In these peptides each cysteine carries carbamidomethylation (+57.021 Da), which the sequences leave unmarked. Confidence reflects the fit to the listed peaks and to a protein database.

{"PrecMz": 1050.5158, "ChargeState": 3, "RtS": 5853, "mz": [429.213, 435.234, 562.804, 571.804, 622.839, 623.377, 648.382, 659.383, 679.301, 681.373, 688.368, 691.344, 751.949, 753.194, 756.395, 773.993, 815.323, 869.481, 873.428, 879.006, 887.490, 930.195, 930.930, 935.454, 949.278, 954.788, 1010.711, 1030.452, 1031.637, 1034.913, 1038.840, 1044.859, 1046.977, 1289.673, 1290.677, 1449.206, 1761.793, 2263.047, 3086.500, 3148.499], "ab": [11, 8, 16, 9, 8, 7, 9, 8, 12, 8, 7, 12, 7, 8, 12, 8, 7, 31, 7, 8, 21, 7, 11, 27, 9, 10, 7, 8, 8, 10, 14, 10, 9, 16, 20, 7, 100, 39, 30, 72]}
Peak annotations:
  623.377 b6-CH4SO
  691.344 y6
  756.395 b7-H2O
  869.481 b8-H2O
  887.490 b8
  930.930 y16++
  935.454 y8
  1044.859 prec-NH3+++
  1289.673 b12
  1290.677 b12 isotope
  1761.793 y15
  2263.047 y20
Candidate: M[Oxidation]VVLDISLPTGFVPENEDLEMLTNSVDR
Assignment confidence: possible, 60%
Observed mass: 3148.526 Da

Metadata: Digestion enzyme: trypsin. Instrument | timsTOF Pro.